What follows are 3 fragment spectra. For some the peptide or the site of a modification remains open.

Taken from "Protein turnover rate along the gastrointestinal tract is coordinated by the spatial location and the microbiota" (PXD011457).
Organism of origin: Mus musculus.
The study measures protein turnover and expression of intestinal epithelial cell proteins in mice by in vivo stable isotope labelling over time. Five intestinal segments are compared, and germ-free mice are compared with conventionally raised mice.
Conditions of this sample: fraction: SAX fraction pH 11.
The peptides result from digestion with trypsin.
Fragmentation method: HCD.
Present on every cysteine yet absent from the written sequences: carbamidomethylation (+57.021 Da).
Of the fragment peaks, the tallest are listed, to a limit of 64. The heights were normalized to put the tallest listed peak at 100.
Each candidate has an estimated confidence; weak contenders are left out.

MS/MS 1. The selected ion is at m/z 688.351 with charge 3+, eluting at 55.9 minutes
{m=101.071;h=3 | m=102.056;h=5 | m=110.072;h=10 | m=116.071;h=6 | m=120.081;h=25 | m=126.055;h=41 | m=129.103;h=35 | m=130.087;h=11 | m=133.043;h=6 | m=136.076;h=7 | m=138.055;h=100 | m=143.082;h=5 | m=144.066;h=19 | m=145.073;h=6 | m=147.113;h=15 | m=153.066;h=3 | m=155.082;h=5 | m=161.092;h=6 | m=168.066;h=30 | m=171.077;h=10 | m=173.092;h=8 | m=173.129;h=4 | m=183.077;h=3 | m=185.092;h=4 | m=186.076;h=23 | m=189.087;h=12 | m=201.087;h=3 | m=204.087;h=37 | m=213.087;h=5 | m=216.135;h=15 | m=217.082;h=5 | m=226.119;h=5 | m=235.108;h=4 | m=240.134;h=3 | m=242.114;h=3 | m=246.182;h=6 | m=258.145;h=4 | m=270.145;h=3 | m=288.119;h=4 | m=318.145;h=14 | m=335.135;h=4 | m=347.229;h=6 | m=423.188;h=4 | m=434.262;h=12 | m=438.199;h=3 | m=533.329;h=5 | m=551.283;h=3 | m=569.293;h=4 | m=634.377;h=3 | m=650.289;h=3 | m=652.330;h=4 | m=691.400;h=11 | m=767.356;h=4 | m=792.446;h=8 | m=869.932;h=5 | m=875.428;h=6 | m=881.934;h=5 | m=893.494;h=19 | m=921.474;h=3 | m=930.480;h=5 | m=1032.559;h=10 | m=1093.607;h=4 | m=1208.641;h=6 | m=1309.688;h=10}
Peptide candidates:
- STFSKTDSITTGTVSTVK with O-linked sugar of composition HexNAc1 (+203.079 Da) (unlocalised): 90%
Annotated peaks:
{m=101.071;h=3 [n/a] | m=102.056;h=5 [n/a] | m=110.072;h=10 [n/a] | m=116.071;h=6 [n/a] | m=120.081;h=25 [imm. F] | m=126.055;h=41 [n/a] | m=129.103;h=35 [y1-H2O] | m=130.087;h=11 [y1-NH3] | m=133.043;h=6 [n/a] | m=136.076;h=7 [n/a] | m=138.055;h=100 [ox HexNAc fragment] | m=143.082;h=5 [n/a] | m=144.066;h=19 [ox HexNAc fragment] | m=145.073;h=6 [n/a] | m=147.113;h=15 [y1] | m=153.066;h=3 [n/a] | m=155.082;h=5 [n/a] | m=161.092;h=6 [a2] | m=168.066;h=30 [ox HexNAc-2H2O] | m=171.077;h=10 [b2-H2O] | m=173.092;h=8 [n/a] | m=173.129;h=4 [n/a] | m=183.077;h=3 [n/a] | m=185.092;h=4 [n/a] | m=186.076;h=23 [ox HexNAc-H2O] | m=189.087;h=12 [b2] | m=201.087;h=3 [n/a] | m=204.087;h=37 [ox HexNAc] | m=213.087;h=5 [n/a] | m=216.135;h=15 [int SK] | m=217.082;h=5 [int TD] | m=226.119;h=5 [n/a] | m=235.108;h=4 [int FS] | m=240.134;h=3 [int GTV-H2O] | m=242.114;h=3 [n/a] | m=246.182;h=6 [y2] | m=258.145;h=4 [int GTV] | m=270.145;h=3 [n/a] | m=288.119;h=4 [n/a] | m=318.145;h=14 [b3-H2O] | m=335.135;h=4 [n/a] | m=347.229;h=6 [y3] | m=423.188;h=4 [b4] | m=434.262;h=12 [y4] | m=438.199;h=3 [n/a] | m=533.329;h=5 [y5] | m=551.283;h=3 [b5] | m=569.293;h=4 [n/a] | m=634.377;h=3 [y6] | m=650.289;h=3 [n/a] | m=652.330;h=4 [b6] | m=691.400;h=11 [y7] | m=767.356;h=4 [b7] | m=792.446;h=8 [y8] | m=869.932;h=5 [n/a] | m=875.428;h=6 [n/a] | m=881.934;h=5 [n/a] | m=893.494;h=19 [y9] | m=921.474;h=3 [n/a] | m=930.480;h=5 [Y0++] | m=1032.559;h=10 [n/a] | m=1093.607;h=4 [y11] | m=1208.641;h=6 [y12] | m=1309.688;h=10 [y13]}

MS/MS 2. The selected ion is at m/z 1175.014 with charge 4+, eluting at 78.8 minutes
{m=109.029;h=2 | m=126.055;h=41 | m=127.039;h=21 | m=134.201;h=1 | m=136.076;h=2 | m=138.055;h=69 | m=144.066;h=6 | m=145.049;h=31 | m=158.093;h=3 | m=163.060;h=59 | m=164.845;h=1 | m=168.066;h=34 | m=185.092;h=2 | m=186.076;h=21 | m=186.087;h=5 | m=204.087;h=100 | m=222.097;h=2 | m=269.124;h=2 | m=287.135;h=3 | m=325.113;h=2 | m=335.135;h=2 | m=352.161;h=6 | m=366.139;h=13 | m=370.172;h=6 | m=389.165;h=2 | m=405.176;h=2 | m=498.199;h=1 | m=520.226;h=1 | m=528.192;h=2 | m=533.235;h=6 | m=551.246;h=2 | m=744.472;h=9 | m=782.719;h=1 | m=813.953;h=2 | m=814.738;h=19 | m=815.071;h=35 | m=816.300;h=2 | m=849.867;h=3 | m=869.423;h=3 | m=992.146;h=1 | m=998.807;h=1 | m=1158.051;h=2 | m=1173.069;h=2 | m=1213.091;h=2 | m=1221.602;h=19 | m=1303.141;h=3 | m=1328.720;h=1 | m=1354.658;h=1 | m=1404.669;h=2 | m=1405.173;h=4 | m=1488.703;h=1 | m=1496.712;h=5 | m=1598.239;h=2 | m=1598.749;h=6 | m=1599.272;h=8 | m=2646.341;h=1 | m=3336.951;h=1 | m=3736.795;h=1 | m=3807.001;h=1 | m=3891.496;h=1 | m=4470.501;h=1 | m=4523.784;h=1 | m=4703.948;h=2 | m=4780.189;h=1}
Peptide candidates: not identified

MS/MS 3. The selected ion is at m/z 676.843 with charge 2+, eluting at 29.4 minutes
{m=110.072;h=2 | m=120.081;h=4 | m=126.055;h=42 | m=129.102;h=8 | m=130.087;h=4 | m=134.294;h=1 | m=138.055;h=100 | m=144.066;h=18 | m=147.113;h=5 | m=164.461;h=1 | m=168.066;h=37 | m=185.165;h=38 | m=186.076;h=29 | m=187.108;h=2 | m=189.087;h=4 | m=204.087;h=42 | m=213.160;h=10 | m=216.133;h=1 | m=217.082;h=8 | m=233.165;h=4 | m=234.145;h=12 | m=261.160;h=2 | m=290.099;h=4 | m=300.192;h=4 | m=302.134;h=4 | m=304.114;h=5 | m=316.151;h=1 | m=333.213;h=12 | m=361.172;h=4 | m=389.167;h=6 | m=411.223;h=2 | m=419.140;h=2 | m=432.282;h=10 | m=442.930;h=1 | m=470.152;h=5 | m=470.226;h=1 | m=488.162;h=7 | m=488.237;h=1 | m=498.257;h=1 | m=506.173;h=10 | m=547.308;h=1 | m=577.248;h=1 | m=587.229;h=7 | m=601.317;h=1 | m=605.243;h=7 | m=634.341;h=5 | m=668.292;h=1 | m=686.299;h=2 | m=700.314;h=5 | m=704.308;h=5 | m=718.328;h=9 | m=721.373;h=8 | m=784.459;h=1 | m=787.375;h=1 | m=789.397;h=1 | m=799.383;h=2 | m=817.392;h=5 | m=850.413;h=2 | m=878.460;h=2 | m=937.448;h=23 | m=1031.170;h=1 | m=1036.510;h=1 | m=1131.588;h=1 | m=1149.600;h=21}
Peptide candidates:
- LVSESSDVVSK + O-linked sugar of composition HexNAc1 (+203.079 Da) (site open): 90%
Annotated peaks:
{m=110.072;h=2 [n/a] | m=120.081;h=4 [n/a] | m=126.055;h=42 [n/a] | m=129.102;h=8 [y1-H2O] | m=130.087;h=4 [y1-NH3] | m=134.294;h=1 [n/a] | m=138.055;h=100 [ox HexNAc fragment] | m=144.066;h=18 [ox HexNAc fragment] | m=147.113;h=5 [y1] | m=164.461;h=1 [n/a] | m=168.066;h=37 [ox HexNAc-2H2O] | m=185.165;h=38 [a2] | m=186.076;h=29 [ox HexNAc-H2O] | m=187.108;h=2 [int VS] | m=189.087;h=4 [int SE-CO] | m=204.087;h=42 [ox HexNAc] | m=213.160;h=10 [b2] | m=216.133;h=1 [y2-H2O] | m=217.082;h=8 [int SE] | m=233.165;h=4 [n/a] | m=234.145;h=12 [y2] | m=261.160;h=2 [n/a] | m=290.099;h=4 [int SSD] | m=300.192;h=4 [b3] | m=302.134;h=4 [int SDV] | m=304.114;h=5 [int SES] | m=316.151;h=1 [int VSE] | m=333.213;h=12 [y3] | m=361.172;h=4 [n/a] | m=389.167;h=6 [int SSDV] | m=411.223;h=2 [b4-H2O] | m=419.140;h=2 [int ESSD] | m=432.282;h=10 [y4] | m=442.930;h=1 [n/a] | m=470.152;h=5 [n/a] | m=470.226;h=1 [n/a] | m=488.162;h=7 [n/a] | m=488.237;h=1 [n/a] | m=498.257;h=1 [b5-H2O] | m=506.173;h=10 [n/a] | m=547.308;h=1 [y5] | m=577.248;h=1 [n/a] | m=587.229;h=7 [n/a] | m=601.317;h=1 [n/a] | m=605.243;h=7 [n/a] | m=634.341;h=5 [y6] | m=668.292;h=1 [n/a] | m=686.299;h=2 [n/a] | m=700.314;h=5 [b7-H2O] | m=704.308;h=5 [n/a] | m=718.328;h=9 [b7] | m=721.373;h=8 [y7] | m=784.459;h=1 [n/a] | m=787.375;h=1 [n/a] | m=789.397;h=1 [a8] | m=799.383;h=2 [b8-H2O] | m=817.392;h=5 [b8] | m=850.413;h=2 [y8] | m=878.460;h=2 [n/a] | m=937.448;h=23 [y9] | m=1031.170;h=1 [n/a] | m=1036.510;h=1 [y10] | m=1131.588;h=1 [n/a] | m=1149.600;h=21 [Y0]}